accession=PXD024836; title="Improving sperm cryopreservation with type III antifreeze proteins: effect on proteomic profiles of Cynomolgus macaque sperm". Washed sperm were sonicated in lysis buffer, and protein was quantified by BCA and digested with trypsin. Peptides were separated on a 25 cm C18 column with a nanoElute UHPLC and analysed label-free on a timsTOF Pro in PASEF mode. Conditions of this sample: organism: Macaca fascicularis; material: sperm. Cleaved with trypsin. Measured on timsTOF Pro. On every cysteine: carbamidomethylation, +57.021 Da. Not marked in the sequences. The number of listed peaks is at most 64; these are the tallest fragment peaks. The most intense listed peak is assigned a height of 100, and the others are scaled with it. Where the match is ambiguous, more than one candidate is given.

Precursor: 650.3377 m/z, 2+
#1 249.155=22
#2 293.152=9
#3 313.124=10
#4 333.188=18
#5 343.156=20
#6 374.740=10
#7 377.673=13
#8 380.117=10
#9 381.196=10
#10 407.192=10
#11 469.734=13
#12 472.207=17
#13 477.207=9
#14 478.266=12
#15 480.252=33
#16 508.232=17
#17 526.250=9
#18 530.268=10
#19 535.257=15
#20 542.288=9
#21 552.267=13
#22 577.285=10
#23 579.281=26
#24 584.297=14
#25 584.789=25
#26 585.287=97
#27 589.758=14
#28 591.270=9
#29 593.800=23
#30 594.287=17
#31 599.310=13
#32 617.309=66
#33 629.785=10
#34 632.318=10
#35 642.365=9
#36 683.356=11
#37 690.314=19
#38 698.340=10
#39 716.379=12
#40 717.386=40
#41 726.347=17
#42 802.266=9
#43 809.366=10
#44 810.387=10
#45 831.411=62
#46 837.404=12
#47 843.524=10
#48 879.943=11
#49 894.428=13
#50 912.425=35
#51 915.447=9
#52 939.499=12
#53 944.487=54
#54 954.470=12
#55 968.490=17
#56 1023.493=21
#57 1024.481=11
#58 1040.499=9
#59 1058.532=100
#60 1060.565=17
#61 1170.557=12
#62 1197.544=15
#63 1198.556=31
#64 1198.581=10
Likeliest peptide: IQNLDVHFWK
Assignment confidence: 0.99
Calculated mass: 1298.6772 Da
Mass error: -12.5 ppm
Intensity explained: 44%
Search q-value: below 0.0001
Measured neutral mass: 1298.661 Da
Order not shown by the fragments: none
Peaks accounted for: [(333.19, "y2"), (343.16, "int NLD"), (480.25, "y3"), (577.29, "b9++"), (584.30, "b5"), (584.79, "y9-H2O++"), (585.29, "y9-NH3++"), (593.80, "y9++"), (617.31, "y4"), (683.36, "b6"), (716.38, "y5"), (831.41, "y6"), (944.49, "y7"), (1058.53, "y8")]